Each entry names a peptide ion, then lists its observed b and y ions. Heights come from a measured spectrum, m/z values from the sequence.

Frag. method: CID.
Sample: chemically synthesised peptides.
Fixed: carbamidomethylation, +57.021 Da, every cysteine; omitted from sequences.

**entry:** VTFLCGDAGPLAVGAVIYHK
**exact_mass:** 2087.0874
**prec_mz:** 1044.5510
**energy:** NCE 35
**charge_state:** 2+
Ion m/z    I(rel)     ion
================================
348.1918   0.030      b3
447.2350   0.200      y3
461.2758   0.060      b4
560.3191   0.220      y4
584.3478   0.020      y11^2+
612.8586   0.030      y12^2+
621.3065   0.050      b5
648.3771   0.040      y13^2+
659.3875   0.150      y5
678.3279   0.030      b6
730.4246   0.090      y6
734.4014   0.040      y15^2+
787.4461   0.680      y7
793.3549   0.180      b7
814.4167   0.220      y16^2+
864.3920   0.170      b8
870.9587   0.160      y17^2+
886.5145   0.470      y8
921.4135   0.140      b9
944.4929   0.420      y18^2+
957.5516   0.340      y9
971.4982   0.110      b19^2+
995.0168   0.150      y19^2+
1018.4662  0.060      b10
1070.6357  0.040      y10
1131.5503  0.080      b11
1167.6885  0.630      y11
1202.5874  0.150      b12
1224.7100  1.000      y12
1295.7471  0.690      y13
1301.6559  0.150      b13
1358.6772  0.030      b14
1410.7739  0.140      y14
1429.7144  0.060      b15
1467.7954  0.480      y15
1528.7828  0.090      b16
1627.8260  0.240      y16
1641.8669  0.080      b17
1740.9102  0.030      y17
1804.9302  0.020      b18
1941.9891  0.010      b19

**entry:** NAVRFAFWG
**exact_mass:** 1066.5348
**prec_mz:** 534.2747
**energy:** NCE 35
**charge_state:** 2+
Ion m/z    I(rel)     ion
================================
186.0873   0.040      b2
262.1186   0.180      y2
285.1557   0.060      b3
392.2005   0.020      y6^2+
403.7190   0.060      b7^2+
409.1870   0.220      y3
441.2568   0.090      b4
477.2532   0.070      y8^2+
480.2242   0.040      y4
496.7587   1.000      b8^2+
588.3253   0.030      b5
627.2925   0.050      y5
659.3624   0.340      b6
783.3937   0.160      y6
806.4308   0.600      b7
882.4621   0.160      y7

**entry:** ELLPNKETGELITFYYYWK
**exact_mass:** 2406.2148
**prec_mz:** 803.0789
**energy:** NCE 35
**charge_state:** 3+
Ion m/z    I(rel)     ion
================================
243.1339   0.050      b2
248.6314   0.010      y3^2+
333.1921   0.130      y2
356.2180   0.140      b3
453.2708   0.020      b4
485.2289   0.020      y6^2+
491.7638   0.040      b9^2+
496.2554   0.310      y3
535.7527   0.040      y7^2+
556.2852   0.100      b10^2+
567.3137   0.020      b5
592.2947   0.090      y8^2+
612.8271   0.310      b11^2+
648.8368   0.030      y9^2+
659.3188   0.440      y4
669.3692   0.570      b12^2+
695.4086   0.120      b6
713.3581   0.070      y10^2+
719.8930   0.340      b13^2+
741.8688   0.030      y11^2+
792.3926   0.070      y12^2+
793.4272   0.220      b14^2+
822.3821   0.600      y5
824.4512   0.090      b7
856.9139   0.050      y13^2+
874.9589   0.370      b15^2+
920.9614   0.010      y14^2+
925.4989   0.050      b8
956.4905   0.430      b16^2+
969.4505   0.710      y6
977.9829   0.020      y15^2+
982.5204   0.180      b9
1026.5093  0.380      y16^2+
1038.0222  0.370      b17^2+
1070.4982  1.000      y7
1083.0513  0.060      y17^2+
1111.5630  0.150      b10
1131.0619  0.250      b18^2+
1139.5934  0.020      y18^2+
1183.5823  0.190      y8
1224.6471  0.160      b11
1296.6664  0.020      y9
1337.7311  0.040      b12

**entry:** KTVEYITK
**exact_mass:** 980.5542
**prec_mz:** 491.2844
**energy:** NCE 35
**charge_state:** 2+
Ion m/z    I(rel)     ion
================================
147.1128   0.020      y1
230.1499   0.060      b2
248.1605   0.090      y2
361.2445   0.050      y3
367.7078   0.020      b6^2+
376.7131   0.020      y6^2+
418.2316   0.020      b7^2+
427.2369   0.040      y7^2+
458.2609   0.090      b4
524.3079   0.180      y4
621.3243   0.030      b5
653.3505   0.120      y5
734.4083   0.110      b6
752.4189   0.400      y6
835.4560   0.250      b7
853.4666   1.000      y7